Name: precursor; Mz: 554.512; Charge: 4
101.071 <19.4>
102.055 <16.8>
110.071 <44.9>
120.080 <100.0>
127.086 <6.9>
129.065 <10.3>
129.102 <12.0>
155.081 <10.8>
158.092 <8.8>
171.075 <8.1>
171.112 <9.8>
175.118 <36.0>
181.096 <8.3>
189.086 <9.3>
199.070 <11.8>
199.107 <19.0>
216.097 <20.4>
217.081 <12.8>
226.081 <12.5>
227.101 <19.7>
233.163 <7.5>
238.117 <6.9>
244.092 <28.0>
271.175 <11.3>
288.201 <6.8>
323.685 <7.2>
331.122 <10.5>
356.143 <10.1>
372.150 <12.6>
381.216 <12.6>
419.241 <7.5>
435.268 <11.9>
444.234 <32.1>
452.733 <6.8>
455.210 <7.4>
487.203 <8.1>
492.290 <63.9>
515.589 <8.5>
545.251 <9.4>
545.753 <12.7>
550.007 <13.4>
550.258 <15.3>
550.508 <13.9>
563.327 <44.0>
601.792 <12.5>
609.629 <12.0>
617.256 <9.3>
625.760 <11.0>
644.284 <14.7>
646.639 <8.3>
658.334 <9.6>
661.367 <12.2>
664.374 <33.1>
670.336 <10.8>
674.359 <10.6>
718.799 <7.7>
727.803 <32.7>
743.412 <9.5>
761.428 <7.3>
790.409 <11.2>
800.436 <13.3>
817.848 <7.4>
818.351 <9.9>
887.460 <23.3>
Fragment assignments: 175.118 y1+ +R; 288.201 y2+ +I; 435.268 y3+ +F; 492.290 y4+ +G; 563.327 y5+ +A; 664.374 y6+ +T; 761.428 y7+ +P; 381.216 y7++; 244.092 b2+ +NE; 372.150 b3+ +Q; 625.760 b11++; 727.803 b13++ +FG; 158.092 y1-NH3+; 271.175 y2-NH3+; 323.685 y6-H2O++; 743.412 y7-H2O+; 800.436 y8-H2O+; 670.336 y13-H2O++; 226.081 b2-H2O+; 718.799 b13-H2O++; 817.848 b15-H2O++; 216.097 a2+; 550.007 precursor-H2O++++; 550.258 precursor-NH3++++; 127.086 int GP-CO; 129.065 int AG; 155.081 int GP; 171.075 int TS-H2O; 171.112 int PT-CO; 181.096 int PT-H2O; 189.086 int TS; 199.107 int PT; 487.203 int PDHH; 101.071 imm Q; 102.055 imm E; 110.071 imm H; 120.080 imm F; 550.508 precursor-NH3++++ isotope; 818.351 b15-H2O++ isotope
Candidates, best first:
- NEQPDHHFGTSFGPTAGFIR - secure
Mods: none | Intensity explained: 71% | Bond coverage: 10 of 19 | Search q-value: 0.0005 | Protein match: BMA-PQN-22 (Bma-pqn-22, A0A4E9ETY6) | Position in protein: 245-264 | Species: Brugia malayi | Measured neutral mass: 2214.019 Da | Stretches of unproven order: N1-E2, P4-S11, F12-G13

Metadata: Material from Brugia malayi was analysed. Digestion: trypsin. For these measurements the instrument was Q Exactive.